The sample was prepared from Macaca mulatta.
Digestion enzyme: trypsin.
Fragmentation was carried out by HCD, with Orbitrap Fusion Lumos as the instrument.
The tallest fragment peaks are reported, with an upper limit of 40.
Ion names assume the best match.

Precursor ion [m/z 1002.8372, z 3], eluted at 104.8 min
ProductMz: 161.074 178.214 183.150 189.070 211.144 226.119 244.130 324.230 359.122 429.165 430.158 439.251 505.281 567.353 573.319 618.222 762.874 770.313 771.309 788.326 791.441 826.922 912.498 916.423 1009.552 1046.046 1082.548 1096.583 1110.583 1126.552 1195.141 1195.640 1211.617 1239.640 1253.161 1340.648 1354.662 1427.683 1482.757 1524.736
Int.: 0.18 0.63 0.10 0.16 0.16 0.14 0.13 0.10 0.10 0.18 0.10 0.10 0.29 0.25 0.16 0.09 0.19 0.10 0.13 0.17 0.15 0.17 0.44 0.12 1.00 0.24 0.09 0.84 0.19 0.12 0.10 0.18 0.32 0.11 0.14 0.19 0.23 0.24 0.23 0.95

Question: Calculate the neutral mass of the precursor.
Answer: From (m/z − 1.00728) × 3 we get 3005.490 Da.

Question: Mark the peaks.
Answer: {"y5": 573.319, "y8": 912.498, "y9": 1009.552, "y9^2": 505.281, "y10": 1096.583, "y11": 1211.617, "y12": 1340.648, "y13": 1427.683, "y14": 1524.736, "y14^2": 762.874, "y15^2": 826.922, "y19^2": 1046.046, "y22^2": 1195.141, "b2": 189.070, "b6": 618.222, "b8": 788.326, "b9": 916.423, "b11": 1126.552, "b12": 1239.640, "b13": 1354.662, "b14": 1482.757, "b8-18": 770.313, "b8-17": 771.309, "a2": 161.074, "internal PI-28": 183.150, "internal PI": 211.144, "internal DK": 244.130, "internal PII": 324.230, "internal DQD": 359.122, "internal PSED": 429.165, "internal ADQD": 430.158, "internal PIIDK": 567.353, "y22^2 iso1": 1195.640}

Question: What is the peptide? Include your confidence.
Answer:
- GMADQDGLKPIIDKPSEDSPPLEMLGPR (confident, 99%)